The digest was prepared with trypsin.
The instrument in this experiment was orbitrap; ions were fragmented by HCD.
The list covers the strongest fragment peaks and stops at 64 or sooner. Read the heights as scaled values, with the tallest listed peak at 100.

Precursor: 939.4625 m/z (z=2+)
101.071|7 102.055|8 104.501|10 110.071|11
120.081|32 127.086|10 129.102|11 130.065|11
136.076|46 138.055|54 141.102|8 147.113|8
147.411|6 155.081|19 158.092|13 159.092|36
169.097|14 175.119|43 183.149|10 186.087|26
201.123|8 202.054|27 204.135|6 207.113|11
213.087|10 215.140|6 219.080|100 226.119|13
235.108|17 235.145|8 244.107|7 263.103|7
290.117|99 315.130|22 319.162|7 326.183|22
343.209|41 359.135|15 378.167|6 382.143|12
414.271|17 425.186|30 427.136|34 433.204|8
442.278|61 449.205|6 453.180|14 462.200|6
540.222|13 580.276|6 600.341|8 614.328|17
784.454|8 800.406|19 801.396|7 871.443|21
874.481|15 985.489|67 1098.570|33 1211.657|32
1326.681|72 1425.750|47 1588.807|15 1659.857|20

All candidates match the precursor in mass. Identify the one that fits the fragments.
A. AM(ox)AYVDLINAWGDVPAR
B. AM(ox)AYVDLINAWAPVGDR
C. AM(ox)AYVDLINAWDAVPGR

The answer is AM(ox)AYVDLINAWGDVPAR, option A.

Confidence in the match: very strong, 99%
Annotation: {"Y immonium": 136.076, "int(PA-CO)": 141.102, "b2-CH4SO": 155.081, "y1-NH3": 158.092, "W immonium": 159.092, "int(PA)": 169.097, "y1": 175.119, "int(NA)": 186.087, "int(AY-CO)": 207.113, "b2": 219.080, "b3-CH4SO": 226.119, "int(AY)": 235.108, "int(WG)": 244.107, "b3": 290.117, "y3-NH3": 326.183, "y3": 343.209, "int(WGD)": 359.135, "int(YVD)": 378.167, "int(M(ox)AY)": 382.143, "a4": 425.186, "y4": 442.278, "int(AYVD)": 449.205, "b4": 453.180, "y6": 614.328, "y7": 800.406, "y8": 871.443, "y9": 985.489, "y10": 1098.570, "y11": 1211.657, "y12": 1326.681, "y13": 1425.750, "y14": 1588.807, "y15": 1659.857}